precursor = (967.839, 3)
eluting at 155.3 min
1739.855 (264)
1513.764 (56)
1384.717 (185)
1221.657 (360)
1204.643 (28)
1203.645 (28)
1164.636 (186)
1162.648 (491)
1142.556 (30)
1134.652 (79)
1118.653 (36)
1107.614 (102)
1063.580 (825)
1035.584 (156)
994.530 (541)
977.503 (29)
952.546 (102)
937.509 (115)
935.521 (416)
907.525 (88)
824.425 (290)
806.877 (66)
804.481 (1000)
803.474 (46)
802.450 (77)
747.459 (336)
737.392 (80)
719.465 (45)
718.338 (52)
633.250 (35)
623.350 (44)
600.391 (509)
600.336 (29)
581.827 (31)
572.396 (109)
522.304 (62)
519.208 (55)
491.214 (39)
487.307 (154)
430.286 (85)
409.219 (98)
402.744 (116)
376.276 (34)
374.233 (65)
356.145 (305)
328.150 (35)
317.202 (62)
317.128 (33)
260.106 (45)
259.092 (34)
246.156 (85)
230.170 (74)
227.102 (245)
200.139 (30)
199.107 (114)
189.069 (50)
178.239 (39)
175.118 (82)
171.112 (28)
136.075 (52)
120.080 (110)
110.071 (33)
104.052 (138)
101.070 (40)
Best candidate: (+229.16)-SLGLFGMQVPEEYGGLGLSNTLYAR, probability 99%
Mods: a TMT 6/10/11-plex tag on the N-terminus
Chemical formula: C128[13C]4H206N31[15N]O39S
Bonds covered: 23 of 24
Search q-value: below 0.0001
Protein's organism: Felis catus
Observed mass: 2900.495 Da
Order taken from the database: P10-E11
Ion assignments:
1739.855 (264) [y16]
1513.764 (56) [y14]
1384.717 (185) [y13]
1221.657 (360) [y12]
1204.643 (28) [y12-H2O 13C]
1203.645 (28) [y12-H2O]
1164.636 (186) [y11]
1162.648 (491) [b9]
1142.556 (30) [y21-H2O 2+]
1134.652 (79) [a9]
1118.653 (36) [n/a]
1107.614 (102) [y10]
1063.580 (825) [b8]
1035.584 (156) [a8]
994.530 (541) [y9]
977.503 (29) [y9-NH3]
952.546 (102) [n/a]
937.509 (115) [y8]
935.521 (416) [b7]
907.525 (88) [a7]
824.425 (290) [y7]
806.877 (66) [n/a]
804.481 (1000) [b6]
803.474 (46) [n/a]
802.450 (77) [n/a]
747.459 (336) [b5]
737.392 (80) [y6]
719.465 (45) [a5]
718.338 (52) [n/a]
633.250 (35) [int PEEYGG]
623.350 (44) [y5]
600.391 (509) [b4]
600.336 (29) [n/a]
581.827 (31) [n/a]
572.396 (109) [a4]
522.304 (62) [y4]
519.208 (55) [int PEEY]
491.214 (39) [n/a]
487.307 (154) [b3]
430.286 (85) [b2]
409.219 (98) [y3]
402.744 (116) [n/a]
376.276 (34) [n/a]
374.233 (65) [n/a]
356.145 (305) [int PEE]
328.150 (35) [n/a]
317.202 (62) [b1]
317.128 (33) [int GMQ]
260.106 (45) [int MQ]
259.092 (34) [int EE]
246.156 (85) [y2]
230.170 (74) [tag ion]
227.102 (245) [int PE]
200.139 (30) [n/a]
199.107 (114) [int PE-CO]
189.069 (50) [int GM]
178.239 (39) [n/a]
175.118 (82) [y1]
171.112 (28) [int LG]
136.075 (52) [immonium Y]
120.080 (110) [immonium F]
110.071 (33) [n/a]
104.052 (138) [immonium M]
101.070 (40) [immonium Q]

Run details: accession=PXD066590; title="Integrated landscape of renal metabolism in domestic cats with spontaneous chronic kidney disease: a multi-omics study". The sample comes from Felis catus. Sample details: material: kidney medulla. Protein cleavage by trypsin. Recorded on Orbitrap Fusion Lumos.